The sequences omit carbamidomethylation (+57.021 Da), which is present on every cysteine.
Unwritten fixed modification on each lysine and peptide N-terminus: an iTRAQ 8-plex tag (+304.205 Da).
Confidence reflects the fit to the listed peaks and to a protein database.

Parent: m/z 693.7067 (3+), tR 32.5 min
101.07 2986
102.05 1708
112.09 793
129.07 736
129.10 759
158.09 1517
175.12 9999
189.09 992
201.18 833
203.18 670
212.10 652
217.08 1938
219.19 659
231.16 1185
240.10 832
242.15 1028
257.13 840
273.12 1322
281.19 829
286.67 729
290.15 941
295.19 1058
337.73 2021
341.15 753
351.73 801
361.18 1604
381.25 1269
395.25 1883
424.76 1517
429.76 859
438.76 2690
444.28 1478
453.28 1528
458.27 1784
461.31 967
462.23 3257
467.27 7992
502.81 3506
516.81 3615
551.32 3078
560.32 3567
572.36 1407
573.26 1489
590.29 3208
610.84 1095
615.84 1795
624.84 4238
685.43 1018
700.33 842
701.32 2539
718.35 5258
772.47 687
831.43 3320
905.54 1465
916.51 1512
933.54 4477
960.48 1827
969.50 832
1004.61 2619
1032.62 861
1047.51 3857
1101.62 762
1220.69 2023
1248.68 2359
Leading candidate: RQLSSGVSEIQQTADR
ID confidence: 0.99
Modified residues: only the fixed ones | Theoretical neutral mass: 2078.1023 Da | Intensity explained: 83% | Backbone bonds with an ion: 15 of 15 | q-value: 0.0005 | Measured neutral mass: 2078.098 Da | Stretches of unproven order: none
Identified fragments: 101.07 (immonium Q); 102.05 (immonium E); 112.09 (immonium R-NH3); 158.09 (y(1)-NH3); 175.12 (y(1)); 189.09 (internal SE-CO); 217.08 (internal SE); 231.16 (b(1)(2+)); 242.15 (internal QL); 257.13 (internal QQ); 273.12 (y(2)-NH3); 286.67 (b(2)-NH3(2+)); 290.15 (y(2)); 295.19 (b(2)(2+)); 351.73 (b(3)(2+)); 361.18 (y(3)); 395.25 (b(4)(2+)); 429.76 (b(5)-H2O(2+)); 438.76 (b(5)(2+)); 458.27 (b(6)-H2O(2+)); 461.31 (b(1)); 462.23 (y(4)); 467.27 (b(6)(2+)); 516.81 (b(7)(2+)); 551.32 (b(8)-H2O(2+)); 560.32 (b(8)(2+)); 573.26 (y(5)-NH3); 590.29 (y(5)); 615.84 (b(9)-H2O(2+)); 624.84 (b(9)(2+)); 685.43 (b(3)-NH3); 700.33 (y(6)-H2O); 701.32 (y(6)-NH3); 718.35 (y(6)); 772.47 (b(4)-NH3); 831.43 (y(7)); 905.54 (a(6)); 916.51 (b(6)-NH3); 933.54 (b(6)); 960.48 (y(8)); 1004.61 (a(7)); 1032.62 (b(7)); 1047.51 (y(9)); 1101.62 (b(8)-H2O); 1220.69 (a(9)); 1248.68 (b(9))

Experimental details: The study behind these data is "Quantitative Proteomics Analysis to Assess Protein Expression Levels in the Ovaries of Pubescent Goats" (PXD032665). The sample under study is from Capra hircus. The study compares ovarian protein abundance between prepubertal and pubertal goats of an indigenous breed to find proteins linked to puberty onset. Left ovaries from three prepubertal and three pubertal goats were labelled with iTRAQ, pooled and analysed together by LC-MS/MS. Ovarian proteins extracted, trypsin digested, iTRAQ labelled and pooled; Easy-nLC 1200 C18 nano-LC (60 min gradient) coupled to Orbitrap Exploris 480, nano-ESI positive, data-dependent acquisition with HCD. Conditions of this sample: strain: Anhui white goat; material: ovary; itraq mix: prepubertal and pubertal ovaries. The proteins were cleaved with trypsin.